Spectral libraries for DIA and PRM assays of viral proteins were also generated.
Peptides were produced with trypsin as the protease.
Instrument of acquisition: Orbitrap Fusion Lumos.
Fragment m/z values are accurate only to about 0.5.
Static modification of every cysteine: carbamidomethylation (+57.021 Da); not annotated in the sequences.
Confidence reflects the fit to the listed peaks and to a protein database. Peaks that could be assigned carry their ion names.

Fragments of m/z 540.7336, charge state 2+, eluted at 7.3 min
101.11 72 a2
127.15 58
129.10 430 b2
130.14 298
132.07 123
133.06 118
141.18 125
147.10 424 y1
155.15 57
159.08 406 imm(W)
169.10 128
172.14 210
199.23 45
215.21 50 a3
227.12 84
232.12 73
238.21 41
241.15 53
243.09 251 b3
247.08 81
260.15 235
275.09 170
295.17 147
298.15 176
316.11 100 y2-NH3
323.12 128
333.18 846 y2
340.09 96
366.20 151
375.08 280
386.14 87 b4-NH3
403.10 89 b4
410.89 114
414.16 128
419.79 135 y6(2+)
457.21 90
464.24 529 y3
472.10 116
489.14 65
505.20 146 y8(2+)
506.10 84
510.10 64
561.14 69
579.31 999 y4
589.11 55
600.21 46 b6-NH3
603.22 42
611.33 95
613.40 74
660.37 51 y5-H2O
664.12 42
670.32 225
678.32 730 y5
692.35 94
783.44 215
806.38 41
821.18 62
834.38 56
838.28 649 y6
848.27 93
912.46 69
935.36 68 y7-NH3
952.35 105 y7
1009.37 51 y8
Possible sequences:
1. AGNCVDMWK [99%]
PTMs: only the fixed ones; Calculated mass: 1079.4528 Da; Error: -0.2 ppm; Share of listed intensity explained: 57%; Backbone bonds with an ion: 8 of 8; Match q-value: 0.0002; Measured neutral mass: 1079.453 Da; Residues the ladder does not order: none